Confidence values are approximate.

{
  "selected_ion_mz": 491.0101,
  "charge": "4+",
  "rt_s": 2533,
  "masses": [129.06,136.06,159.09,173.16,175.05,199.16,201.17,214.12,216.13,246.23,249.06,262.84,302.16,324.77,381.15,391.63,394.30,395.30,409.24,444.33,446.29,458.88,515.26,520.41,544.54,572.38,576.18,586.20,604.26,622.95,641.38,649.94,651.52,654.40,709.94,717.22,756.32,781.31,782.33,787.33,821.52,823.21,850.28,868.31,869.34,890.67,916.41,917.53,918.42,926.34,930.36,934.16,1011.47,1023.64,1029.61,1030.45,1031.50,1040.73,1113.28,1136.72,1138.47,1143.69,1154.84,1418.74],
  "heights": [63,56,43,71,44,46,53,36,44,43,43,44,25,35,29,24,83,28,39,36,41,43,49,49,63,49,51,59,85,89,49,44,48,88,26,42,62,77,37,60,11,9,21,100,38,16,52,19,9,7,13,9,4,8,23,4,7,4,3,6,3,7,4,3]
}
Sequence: TRSTASLTNLEHQIYAR [99%]
Modified residues: none | Formula: C83H137N27O28 | Matched intensity: 41% | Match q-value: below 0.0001 | From protein: Vacuolar protein sorting 13D (Vps13d, B1ART2) | Protein positions: 2860-2876 | Taxon: Mus musculus | Measured neutral mass: 1960.011 Da
Fragment annotation: 175.05 y1, 246.23 y2, 409.24 y3, 787.33 y6, 394.30 y6²⁺, 916.41 y7, 458.88 y7²⁺, 1029.61 y8, 515.26 y8²⁺, 1143.69 y9, 572.38 y9²⁺, 622.95 y10²⁺, 930.36 y16²⁺, 173.16 b3²⁺, 446.29 b4, 604.26 b6, 717.22 b7, 1011.47 y8-H2O, 586.20 b6-H2O, 136.06 imm(Y), 917.53 y7 iso1, 1030.45 y8 iso1

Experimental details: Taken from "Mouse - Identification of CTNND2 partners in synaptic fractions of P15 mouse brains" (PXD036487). The sample derives from Mus musculus. The sample: strain: Swiss; material: brain synaptic membrane fraction; time: postnatal day 15. The digesting enzyme was trypsin. Spectra were recorded on Orbitrap Fusion using HCD fragmentation. Fragment m/z values are accurate only to about 0.5.